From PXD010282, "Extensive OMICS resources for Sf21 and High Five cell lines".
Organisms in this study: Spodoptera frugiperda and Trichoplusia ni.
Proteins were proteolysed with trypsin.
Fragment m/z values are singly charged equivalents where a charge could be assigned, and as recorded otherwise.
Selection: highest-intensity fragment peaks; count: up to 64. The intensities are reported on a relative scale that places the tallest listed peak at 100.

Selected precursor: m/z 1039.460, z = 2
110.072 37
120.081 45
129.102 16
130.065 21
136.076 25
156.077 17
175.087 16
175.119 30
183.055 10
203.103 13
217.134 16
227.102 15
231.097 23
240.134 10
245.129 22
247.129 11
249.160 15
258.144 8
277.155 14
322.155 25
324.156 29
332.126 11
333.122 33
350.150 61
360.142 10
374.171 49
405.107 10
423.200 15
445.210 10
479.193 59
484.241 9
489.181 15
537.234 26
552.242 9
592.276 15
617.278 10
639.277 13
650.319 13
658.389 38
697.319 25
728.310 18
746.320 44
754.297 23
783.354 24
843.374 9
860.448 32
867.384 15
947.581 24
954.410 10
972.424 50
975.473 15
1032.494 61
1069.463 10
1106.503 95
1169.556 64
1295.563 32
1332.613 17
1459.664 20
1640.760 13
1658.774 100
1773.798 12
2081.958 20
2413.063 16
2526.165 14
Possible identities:
* TEEEKEPEPPEPFEYLD	firm, 99%
Modifications: none
Formula: C93H132N18O36
Share of listed intensity explained: 38%
Bonds covered: 10 of 16
Source protein: 26S proteasome non-ATPase regulatory subunit 1 (LOC118267453, A0A2H1W0Q6)
Measured neutral mass: 2076.905 Da
Termini: one end was not made by the enzyme
Assigned peaks: 120.081 is imm. F, 136.076 is imm. Y, 203.103 is a2+, 231.097 is b2+, 247.129 is y2+, 324.156 is PEP internal, 360.142 is b3+, 374.171 is EPF internal, 484.241 is EKEP internal, 489.181 is b4+, 537.234 is PFEY internal, 617.278 is b5+, 639.277 is b11-H2O++, 650.319 is PFEYL internal, 697.319 is PPEPFE internal, 728.310 is b6-H2O+, 746.320 is b6+, 783.354 is y6+, 843.374 is b7+, 954.410 is b8-H2O+, 972.424 is b8+, 1069.463 is b9+, 1106.503 is y9+, 1295.563 is b11+